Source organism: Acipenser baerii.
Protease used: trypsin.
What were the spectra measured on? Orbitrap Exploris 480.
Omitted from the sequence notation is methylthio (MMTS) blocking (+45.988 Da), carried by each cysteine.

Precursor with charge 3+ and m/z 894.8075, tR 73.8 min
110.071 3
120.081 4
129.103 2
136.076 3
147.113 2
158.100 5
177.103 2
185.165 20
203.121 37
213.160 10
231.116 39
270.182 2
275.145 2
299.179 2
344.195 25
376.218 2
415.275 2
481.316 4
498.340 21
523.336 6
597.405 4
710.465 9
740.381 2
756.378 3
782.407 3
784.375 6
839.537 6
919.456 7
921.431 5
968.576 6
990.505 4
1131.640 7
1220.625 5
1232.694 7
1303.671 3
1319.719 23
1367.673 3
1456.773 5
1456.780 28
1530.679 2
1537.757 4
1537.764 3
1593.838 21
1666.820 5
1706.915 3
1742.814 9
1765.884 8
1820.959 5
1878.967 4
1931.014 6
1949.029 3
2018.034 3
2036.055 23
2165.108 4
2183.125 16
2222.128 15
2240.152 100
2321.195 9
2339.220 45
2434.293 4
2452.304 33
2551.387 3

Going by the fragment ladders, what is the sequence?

The precursor at m/z 894.8075 with charge 3+ has a neutral mass of 2681.401 Da.

y ions in order from the C-terminus, measured from water plus a proton (19.018):
y? 498.340: +479.322 = residues left unassigned
y? 597.405: +99.065 = V
y? 839.537: +242.132 = a mass that would fit E + L/I, or K + N
y? 968.576: +129.039 = E
y? 1131.640: +163.064 = Y
y? 1232.694: +101.054 = T
y? 1319.719: +87.025 = S
y? 1456.780: +137.061 = H
y? 1593.838: +137.058 = H
y? 1706.915: +113.077 = L/I
y? 1820.959: +114.044 = N
y? 1949.029: +128.070 = Q
y? 2036.055: +87.026 = S
y? 2183.125: +147.070 = F
y? 2240.152: +57.027 = G
y? 2339.220: +99.068 = V
y? 2452.304: +113.084 = L/I
y? 2551.387: +99.083 = V
Beyond the last y ion, up to the whole peptide (MH+): 131.02 = M

b ladder (N-terminus first), start = proton (1.007):
b2 231.116: +230.109 = a mass that would fit E + T, or M + V
b3 344.195: +113.079 = L/I

Result: MVLVGFSQNLHHSTYE{242.132}V{479.322}, incomplete where a mass is shown. Each L may be isoleucine.

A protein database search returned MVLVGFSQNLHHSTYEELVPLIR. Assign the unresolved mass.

- EL: calculated 242.127, observed 242.132
- PLIR: calculated 479.322, observed 479.322
Calculated mass 2681.400 Da; observed 2681.401 Da.

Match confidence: very strong, 99%
Fragment ions:
immonium H	110.071
immonium F	120.081
immonium Y	136.076
VL-CO internal	185.165
a2	203.121
VL internal	213.160
b2	231.116
LVG internal	270.182
b3	344.195
y4-NH3	481.316
y4	498.340
y5	597.405
y7	839.537
y8	968.576
y9	1131.640
y10	1232.694
y11	1319.719
y12	1456.780
y13	1593.838
y14	1706.915
y15	1820.959
y16-H2O	1931.014
y16	1949.029
y17-H2O	2018.034
y17	2036.055
y18-H2O	2165.108
y18	2183.125
y19-H2O	2222.128
y19	2240.152
y20-H2O	2321.195
y20	2339.220
y21-H2O	2434.293
y21	2452.304
y22	2551.387